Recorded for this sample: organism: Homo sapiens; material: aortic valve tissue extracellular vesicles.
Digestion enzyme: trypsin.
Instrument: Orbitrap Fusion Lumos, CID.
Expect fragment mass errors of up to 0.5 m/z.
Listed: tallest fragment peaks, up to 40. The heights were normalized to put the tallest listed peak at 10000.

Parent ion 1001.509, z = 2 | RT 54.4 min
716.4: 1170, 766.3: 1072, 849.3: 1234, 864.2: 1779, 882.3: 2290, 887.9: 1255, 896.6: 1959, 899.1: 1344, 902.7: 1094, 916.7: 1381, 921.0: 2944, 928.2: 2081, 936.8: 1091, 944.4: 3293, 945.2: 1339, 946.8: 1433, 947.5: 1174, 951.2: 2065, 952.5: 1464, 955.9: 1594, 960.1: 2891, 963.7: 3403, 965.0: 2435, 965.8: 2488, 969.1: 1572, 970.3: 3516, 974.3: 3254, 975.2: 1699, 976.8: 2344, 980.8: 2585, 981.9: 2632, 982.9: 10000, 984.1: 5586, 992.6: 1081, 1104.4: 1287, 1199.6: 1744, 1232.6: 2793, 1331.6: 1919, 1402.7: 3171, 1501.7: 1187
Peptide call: GTGLTAVAVQEGN[Deamidated]SDVVEVR
Certainty: 0.80
Lower-ranked matches: GTGLTAVAVQ[Deamidated]EGNSDVVEVR (confidence 0.10)
The fragments leave the site open.
Organism: Homo sapiens
Annotation for the first candidate: 716.4 [y6], 1104.4 [y10], 1232.6 [y11], 1331.6 [y12], 1402.7 [y13], 1501.7 [y14], 1199.6 [b13], 992.6 [prec-H2O^2+]